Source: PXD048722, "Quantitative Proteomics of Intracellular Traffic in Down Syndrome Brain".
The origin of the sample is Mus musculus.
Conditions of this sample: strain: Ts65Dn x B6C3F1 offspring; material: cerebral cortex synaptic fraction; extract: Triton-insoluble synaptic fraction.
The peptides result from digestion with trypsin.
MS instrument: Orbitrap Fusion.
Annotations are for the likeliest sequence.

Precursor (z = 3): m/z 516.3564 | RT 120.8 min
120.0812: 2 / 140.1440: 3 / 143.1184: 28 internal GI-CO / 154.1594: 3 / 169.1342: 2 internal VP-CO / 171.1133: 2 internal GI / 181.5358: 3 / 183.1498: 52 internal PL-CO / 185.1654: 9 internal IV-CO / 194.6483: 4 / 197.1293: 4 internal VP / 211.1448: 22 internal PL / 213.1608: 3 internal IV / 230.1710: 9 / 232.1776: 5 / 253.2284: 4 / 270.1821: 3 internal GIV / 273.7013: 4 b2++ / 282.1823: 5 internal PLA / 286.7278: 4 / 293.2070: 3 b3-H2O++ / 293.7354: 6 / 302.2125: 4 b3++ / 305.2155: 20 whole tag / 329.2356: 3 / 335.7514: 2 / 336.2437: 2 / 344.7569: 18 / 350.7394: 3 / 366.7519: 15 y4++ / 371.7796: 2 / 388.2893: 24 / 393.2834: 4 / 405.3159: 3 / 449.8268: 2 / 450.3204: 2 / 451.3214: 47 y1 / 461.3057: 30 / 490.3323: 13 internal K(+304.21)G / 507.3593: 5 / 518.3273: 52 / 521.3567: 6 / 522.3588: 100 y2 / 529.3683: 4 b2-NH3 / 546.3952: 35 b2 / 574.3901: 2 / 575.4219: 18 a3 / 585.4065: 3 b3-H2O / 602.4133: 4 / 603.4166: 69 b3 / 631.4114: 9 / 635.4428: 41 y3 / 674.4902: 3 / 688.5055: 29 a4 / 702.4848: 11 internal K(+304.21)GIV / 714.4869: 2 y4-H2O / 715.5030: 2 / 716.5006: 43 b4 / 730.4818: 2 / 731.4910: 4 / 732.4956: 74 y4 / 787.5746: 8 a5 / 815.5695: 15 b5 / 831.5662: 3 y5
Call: LK(+304.21)GIVPLAK(+304.21)
Assignment confidence: very high, 99%
Formula: C61[13C]14H133N13[15N]4O16; Calculated mass: 1546.0467 Da; Bonds covered: 7 of 8